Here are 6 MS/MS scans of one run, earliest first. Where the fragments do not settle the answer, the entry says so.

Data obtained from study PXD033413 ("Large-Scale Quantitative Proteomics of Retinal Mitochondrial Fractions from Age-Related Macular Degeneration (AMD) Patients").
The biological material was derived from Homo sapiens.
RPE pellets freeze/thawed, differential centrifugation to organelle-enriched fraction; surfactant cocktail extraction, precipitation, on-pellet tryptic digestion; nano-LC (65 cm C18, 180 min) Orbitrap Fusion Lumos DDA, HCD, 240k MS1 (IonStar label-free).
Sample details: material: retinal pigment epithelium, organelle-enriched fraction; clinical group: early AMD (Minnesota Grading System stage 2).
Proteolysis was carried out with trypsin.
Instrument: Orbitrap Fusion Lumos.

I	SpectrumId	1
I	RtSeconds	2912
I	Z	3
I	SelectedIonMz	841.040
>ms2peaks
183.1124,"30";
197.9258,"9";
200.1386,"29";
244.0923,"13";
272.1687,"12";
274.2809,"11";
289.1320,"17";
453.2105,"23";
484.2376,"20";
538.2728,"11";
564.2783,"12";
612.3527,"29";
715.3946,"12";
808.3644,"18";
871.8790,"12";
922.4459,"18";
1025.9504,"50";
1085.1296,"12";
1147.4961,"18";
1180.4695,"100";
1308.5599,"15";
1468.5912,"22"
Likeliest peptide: QVGADPSAIDVC[Carbamidomethyl]KPC[Carbamidomethyl]DC[Carbamidomethyl]DTVGTR
Reliability: strong
Observed mass: 2520.098 Da
Interpreted peaks:
ion	m/z
y7	808.36
y10	1180.47
y11	1308.56
y12	1468.59
y18++	1025.95
y21++	1147.50
b5-H2O	453.21
a2	200.14
int. GAD	244.09
int. C[Carbamidomethyl]K	289.13
int. PSAID	484.24

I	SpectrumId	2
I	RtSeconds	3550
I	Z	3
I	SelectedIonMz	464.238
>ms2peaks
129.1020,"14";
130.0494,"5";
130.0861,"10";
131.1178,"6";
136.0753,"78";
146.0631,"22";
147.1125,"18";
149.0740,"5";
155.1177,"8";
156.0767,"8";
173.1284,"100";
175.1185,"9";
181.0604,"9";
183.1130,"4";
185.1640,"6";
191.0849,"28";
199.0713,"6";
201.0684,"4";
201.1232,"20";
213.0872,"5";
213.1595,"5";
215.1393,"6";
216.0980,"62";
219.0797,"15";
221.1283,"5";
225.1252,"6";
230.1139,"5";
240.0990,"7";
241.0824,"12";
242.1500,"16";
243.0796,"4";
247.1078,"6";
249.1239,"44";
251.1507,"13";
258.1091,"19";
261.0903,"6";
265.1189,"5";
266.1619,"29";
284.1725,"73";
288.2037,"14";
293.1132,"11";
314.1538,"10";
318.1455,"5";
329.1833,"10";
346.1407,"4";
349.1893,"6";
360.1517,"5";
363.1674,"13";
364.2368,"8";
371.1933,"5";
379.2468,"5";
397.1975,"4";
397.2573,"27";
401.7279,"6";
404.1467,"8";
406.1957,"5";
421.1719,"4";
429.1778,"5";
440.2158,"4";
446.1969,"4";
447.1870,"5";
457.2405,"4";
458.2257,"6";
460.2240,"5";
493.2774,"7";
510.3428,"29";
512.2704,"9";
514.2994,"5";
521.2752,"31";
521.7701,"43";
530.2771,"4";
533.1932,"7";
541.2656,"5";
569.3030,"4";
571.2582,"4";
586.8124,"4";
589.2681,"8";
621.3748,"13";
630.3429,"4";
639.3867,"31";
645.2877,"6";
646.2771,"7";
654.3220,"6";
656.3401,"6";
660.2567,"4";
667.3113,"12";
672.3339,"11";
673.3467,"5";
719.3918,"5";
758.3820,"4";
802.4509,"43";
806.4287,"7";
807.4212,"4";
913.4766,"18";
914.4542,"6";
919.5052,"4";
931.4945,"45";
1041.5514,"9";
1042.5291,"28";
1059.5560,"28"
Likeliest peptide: MSIQEYELIHK
Reliability: very strong
Observed mass: 1389.692 Da
Interpreted peaks:
ion	m/z
y1	147.11
y2	284.17
y3	397.26
y4	510.34
y5	639.39
y6	802.45
y6++	401.73
y7	931.49
y8	1059.56
y8++	530.28
y9++	586.81
y10++	630.34
b2	219.08
b4	460.22
b5	589.27
y1-H2O	129.10
y1-NH3	130.09
y2-H2O	266.16
y3-H2O	379.25
y5-H2O	621.37
y7-H2O	913.48
y7-NH3	914.45
y7-H2O++	457.24
y8-H2O	1041.55
y8-NH3	1042.53
y8-H2O++	521.28
y8-NH3++	521.77
b2-H2O	201.07
b3-H2O	314.15
b5-H2O	571.26
a2	191.08
int. SI-CO	173.13
int. SI-H2O	183.11
int. SI	201.12
int. QE-CO	230.11
int. QE-H2O	240.10
int. IQ	242.15
int. IH	251.15
int. QE	258.11
int. EY-CO	265.12
int. EY	293.11
int. SIQ	329.18
int. LIH	364.24
int. IQE	371.19
int. YEL	406.20
int. QEY	421.17
int. SIQE	458.23
int. ELIH	493.28
imm Y	136.08

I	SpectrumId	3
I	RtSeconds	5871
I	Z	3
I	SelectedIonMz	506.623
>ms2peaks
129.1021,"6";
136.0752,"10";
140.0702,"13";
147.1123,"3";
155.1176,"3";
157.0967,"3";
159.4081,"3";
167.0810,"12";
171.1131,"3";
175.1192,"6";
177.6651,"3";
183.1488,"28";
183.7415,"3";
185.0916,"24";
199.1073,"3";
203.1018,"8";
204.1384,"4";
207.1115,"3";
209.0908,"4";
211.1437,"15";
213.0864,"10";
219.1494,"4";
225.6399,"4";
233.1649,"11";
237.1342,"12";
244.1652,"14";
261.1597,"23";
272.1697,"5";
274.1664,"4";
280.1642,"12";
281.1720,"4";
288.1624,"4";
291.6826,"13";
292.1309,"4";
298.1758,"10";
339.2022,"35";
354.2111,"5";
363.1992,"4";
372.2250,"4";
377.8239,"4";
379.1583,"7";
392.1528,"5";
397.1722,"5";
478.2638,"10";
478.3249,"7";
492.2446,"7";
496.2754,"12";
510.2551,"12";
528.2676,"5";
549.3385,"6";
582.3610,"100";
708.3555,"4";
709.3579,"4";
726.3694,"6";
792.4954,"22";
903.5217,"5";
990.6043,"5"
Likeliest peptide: ETPSLPTPIPLQPK
Reliability: strong
Observed mass: 1516.847 Da
Interpreted peaks:
ion	m/z
y1	147.11
y2	244.17
y3	372.23
y5	582.36
y5++	291.68
y7	792.50
y9	990.60
b5	528.27
b7	726.37
y1-H2O	129.10
y3-H2O	354.21
b2-H2O	213.09
b4-H2O	397.17
b5-H2O	510.26
b7-H2O	708.36
a2	203.10
int. PSL-H2O	280.16
int. PSL	298.18
int. PLQ	339.20
int. PSLPT	496.28
int. PIPLQ	549.34

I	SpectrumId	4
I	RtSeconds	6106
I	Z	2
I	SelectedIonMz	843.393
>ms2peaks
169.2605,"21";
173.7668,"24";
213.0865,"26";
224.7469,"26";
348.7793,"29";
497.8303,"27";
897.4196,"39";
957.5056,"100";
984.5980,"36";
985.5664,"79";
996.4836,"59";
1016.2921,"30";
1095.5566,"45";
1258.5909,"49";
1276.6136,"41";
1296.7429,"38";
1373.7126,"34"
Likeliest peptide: NPSEYVVC[Carbamidomethyl]FLGGSEK
Reliability: strong
Observed mass: 1684.771 Da
Interpreted peaks:
ion	m/z
y8	897.42
y9	996.48
y10	1095.56
y11	1258.59

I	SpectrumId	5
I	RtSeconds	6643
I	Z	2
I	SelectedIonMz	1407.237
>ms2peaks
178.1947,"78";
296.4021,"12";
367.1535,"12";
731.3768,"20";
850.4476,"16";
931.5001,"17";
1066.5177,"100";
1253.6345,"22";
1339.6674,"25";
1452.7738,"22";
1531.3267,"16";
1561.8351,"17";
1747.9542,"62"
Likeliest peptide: KFEQGFITDPVVLSPSHTVGDVLEAK
Reliability: weak
Observed mass: 2812.459 Da
Interpreted peaks:
ion	m/z
y9	931.50
y13	1339.67
y14	1452.77
y17	1747.95
b7	850.45
b9	1066.52
b14	1561.84

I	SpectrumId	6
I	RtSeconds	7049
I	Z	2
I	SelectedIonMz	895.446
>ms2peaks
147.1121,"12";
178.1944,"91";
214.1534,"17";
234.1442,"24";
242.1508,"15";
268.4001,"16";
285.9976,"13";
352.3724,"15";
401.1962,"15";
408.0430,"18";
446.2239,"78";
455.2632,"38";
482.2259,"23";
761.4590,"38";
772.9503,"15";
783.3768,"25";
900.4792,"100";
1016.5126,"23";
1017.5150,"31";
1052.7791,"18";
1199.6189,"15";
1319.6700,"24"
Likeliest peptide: QLEAGMLM[Oxidation]PPFIPDSK
Reliability: weak
Runners-up: QLEAGM[Oxidation]LMPPFIPDSK [weak]
Observed mass: 1788.877 Da
Interpreted peaks (first sequence):
ion	m/z
y1	147.11
y2	234.14
y4	446.22
y8	900.48
b2	242.15
b5-NH3	482.23
a2	214.15
int. PPFI	455.26